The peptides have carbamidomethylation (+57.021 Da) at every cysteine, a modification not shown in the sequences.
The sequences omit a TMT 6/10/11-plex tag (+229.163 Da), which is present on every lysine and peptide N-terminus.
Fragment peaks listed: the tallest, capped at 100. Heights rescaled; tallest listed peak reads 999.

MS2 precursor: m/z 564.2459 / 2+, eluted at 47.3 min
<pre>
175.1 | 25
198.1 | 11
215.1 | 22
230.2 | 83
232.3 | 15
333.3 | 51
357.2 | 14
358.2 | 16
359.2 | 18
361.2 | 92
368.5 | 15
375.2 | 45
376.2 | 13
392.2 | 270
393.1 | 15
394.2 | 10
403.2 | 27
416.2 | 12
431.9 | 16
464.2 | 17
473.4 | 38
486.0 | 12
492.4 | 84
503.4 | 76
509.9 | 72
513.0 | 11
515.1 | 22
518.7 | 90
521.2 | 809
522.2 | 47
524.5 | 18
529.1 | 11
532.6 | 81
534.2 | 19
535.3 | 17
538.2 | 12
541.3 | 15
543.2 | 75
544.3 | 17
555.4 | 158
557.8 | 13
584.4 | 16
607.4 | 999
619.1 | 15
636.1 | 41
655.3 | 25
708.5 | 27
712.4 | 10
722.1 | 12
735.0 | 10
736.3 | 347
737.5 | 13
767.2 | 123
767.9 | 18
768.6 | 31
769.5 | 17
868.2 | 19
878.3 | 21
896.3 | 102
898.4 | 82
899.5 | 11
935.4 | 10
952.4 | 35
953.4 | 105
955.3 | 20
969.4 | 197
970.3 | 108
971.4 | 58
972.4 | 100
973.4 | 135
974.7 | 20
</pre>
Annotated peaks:
175.1,y1 +R
392.2,y3 +CG
521.2,y4 +E
636.1,y5 +D
767.2,y6 +M
361.2,b1 +M
492.4,b2 +M
607.4,b3 +D
736.3,b4 +E
896.3,b5 +C
953.4,b6 +G
215.1,y2-NH3
503.4,y4-H2O
878.3,b5-H2O
333.3,a1
555.4,precursor-H2O++
393.1,y3 isotope
522.2,y4 isotope
Matches:
- MMDECGR (prob. 0.99)
Mods: only the fixed ones
Bond coverage: 6 of 6
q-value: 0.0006
Protein: NAD(P) transhydrogenase, mitochondrial (PAPYR_8461, B0F474)
Organism: Paratrimastix pyriformis

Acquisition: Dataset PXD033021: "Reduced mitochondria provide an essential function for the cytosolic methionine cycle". Taxon: Paratrimastix pyriformis. Recorded for this sample: material: cells; tmt channels: differential centrifugation subcellular fractions (LOPIT). Enzymatic digestion was performed using trypsin. Data were collected with CID fragmentation on Orbitrap Fusion. Low-resolution MS/MS; allow 0.5 m/z on fragment masses.